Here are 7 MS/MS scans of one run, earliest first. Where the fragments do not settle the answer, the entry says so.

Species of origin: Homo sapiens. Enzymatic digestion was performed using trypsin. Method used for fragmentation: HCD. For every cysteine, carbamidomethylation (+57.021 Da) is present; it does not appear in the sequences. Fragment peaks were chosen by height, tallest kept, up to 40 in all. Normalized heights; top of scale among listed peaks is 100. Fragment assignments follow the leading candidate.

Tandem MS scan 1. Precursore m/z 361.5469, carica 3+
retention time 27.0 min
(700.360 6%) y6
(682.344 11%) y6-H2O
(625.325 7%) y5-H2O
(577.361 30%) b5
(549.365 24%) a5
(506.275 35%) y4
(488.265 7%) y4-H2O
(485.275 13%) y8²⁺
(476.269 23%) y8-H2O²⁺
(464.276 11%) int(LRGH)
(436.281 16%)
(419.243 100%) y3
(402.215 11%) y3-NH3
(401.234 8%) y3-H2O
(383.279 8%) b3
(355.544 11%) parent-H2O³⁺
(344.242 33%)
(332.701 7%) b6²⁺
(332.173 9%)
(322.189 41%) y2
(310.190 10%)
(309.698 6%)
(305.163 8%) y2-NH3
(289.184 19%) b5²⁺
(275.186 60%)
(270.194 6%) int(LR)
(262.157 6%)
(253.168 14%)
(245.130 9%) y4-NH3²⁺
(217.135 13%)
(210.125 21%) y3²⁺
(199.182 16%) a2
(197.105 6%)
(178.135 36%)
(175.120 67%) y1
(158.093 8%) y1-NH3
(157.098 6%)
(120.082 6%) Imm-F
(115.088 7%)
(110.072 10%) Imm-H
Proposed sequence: LLRGHSPFR - 98%

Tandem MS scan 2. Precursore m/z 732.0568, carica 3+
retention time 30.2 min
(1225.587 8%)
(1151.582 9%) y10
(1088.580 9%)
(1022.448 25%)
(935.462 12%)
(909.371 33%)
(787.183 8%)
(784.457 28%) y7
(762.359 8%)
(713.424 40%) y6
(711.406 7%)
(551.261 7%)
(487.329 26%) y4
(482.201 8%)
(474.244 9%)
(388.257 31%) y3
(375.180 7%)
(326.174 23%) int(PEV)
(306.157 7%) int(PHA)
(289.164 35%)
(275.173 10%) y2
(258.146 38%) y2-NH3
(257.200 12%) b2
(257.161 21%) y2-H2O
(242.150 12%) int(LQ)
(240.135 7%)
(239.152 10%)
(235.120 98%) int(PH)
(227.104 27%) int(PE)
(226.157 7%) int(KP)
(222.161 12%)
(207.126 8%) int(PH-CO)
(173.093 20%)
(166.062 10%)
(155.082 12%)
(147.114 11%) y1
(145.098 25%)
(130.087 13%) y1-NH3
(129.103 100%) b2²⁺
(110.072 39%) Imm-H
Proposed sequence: KKPHASVGTHGYM(ox)APEVLQK - 90%

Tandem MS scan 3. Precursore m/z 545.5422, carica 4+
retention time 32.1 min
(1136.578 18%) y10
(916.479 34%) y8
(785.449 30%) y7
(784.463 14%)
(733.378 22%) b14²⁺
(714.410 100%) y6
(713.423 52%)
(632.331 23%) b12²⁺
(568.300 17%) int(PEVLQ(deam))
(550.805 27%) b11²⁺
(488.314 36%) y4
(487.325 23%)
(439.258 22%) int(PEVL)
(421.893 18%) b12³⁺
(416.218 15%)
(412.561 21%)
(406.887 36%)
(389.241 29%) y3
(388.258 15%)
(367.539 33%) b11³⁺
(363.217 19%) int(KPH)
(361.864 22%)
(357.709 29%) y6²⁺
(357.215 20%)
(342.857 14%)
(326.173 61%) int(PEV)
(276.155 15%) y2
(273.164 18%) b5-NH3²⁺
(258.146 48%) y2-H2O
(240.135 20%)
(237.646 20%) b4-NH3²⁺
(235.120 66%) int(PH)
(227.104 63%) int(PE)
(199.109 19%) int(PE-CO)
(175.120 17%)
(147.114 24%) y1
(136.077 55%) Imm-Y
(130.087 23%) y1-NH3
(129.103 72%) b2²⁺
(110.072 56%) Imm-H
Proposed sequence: KKPHASVGTHGYMAPEVLQ(deam)K - 99%

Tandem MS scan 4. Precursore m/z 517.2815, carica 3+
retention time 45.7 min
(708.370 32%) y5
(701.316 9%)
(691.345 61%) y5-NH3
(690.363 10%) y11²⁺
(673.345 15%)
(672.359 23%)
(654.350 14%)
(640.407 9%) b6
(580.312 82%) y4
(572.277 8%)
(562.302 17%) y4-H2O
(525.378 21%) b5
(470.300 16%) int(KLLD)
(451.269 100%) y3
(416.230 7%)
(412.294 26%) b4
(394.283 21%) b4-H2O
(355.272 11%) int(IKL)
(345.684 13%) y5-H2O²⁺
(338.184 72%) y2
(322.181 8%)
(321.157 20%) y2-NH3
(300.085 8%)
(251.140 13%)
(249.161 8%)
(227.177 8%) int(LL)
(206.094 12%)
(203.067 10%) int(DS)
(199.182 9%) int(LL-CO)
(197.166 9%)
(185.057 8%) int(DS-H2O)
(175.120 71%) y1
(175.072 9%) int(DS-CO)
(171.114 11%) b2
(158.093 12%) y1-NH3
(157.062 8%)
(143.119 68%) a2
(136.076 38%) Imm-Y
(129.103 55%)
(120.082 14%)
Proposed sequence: GIKLLDSDQELYR - 99%

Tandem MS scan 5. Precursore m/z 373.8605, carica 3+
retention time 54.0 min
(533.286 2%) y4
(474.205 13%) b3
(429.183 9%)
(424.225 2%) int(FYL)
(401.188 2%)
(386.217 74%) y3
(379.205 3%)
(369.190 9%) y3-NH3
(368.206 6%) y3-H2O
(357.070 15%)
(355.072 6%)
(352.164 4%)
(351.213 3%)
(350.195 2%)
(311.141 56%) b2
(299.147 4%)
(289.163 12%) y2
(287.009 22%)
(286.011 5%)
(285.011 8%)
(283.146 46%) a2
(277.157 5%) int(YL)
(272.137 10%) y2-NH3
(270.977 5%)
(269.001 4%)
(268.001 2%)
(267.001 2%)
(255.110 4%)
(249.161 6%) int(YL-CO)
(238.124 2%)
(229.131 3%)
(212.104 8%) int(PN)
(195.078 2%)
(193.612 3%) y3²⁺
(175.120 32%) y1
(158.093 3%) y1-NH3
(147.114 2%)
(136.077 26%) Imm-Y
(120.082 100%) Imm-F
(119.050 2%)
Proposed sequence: YFYLFPNR - 99%

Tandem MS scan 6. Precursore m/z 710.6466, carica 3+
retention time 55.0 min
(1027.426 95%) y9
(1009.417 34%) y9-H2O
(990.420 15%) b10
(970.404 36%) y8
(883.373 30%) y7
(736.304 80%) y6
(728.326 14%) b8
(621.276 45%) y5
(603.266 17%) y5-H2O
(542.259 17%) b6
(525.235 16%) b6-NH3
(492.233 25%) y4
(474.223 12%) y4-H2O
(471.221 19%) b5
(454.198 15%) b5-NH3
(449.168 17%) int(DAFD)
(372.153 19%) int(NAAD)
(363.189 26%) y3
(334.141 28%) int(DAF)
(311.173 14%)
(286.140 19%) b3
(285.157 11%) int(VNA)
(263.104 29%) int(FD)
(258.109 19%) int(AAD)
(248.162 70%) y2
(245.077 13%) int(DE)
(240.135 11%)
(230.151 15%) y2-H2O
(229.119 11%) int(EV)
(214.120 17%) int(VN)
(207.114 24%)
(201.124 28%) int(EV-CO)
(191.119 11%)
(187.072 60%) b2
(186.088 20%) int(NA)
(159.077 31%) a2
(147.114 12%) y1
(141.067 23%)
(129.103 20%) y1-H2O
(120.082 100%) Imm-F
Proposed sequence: GEVNAADAFDIGSFDEEDTK - 99%

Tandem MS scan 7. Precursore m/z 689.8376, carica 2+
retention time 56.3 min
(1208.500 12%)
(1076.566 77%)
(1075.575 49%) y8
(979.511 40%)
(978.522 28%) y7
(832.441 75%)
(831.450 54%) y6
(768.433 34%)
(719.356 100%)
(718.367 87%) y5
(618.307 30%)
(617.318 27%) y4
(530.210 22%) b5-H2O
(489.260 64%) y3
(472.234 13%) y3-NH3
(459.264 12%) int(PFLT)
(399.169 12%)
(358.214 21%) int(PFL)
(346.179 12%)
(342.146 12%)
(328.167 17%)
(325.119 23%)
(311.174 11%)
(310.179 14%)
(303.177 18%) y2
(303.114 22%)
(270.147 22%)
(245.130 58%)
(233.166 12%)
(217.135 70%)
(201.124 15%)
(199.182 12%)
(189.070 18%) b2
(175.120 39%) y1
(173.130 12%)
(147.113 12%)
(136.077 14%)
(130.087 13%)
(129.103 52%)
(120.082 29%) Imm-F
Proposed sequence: MGN(deam)PFLTQWQR - 65% or MGNPFLTQ(deam)WQR - 20% or MGNPFLTQWQR picked at isotope +1 - 15%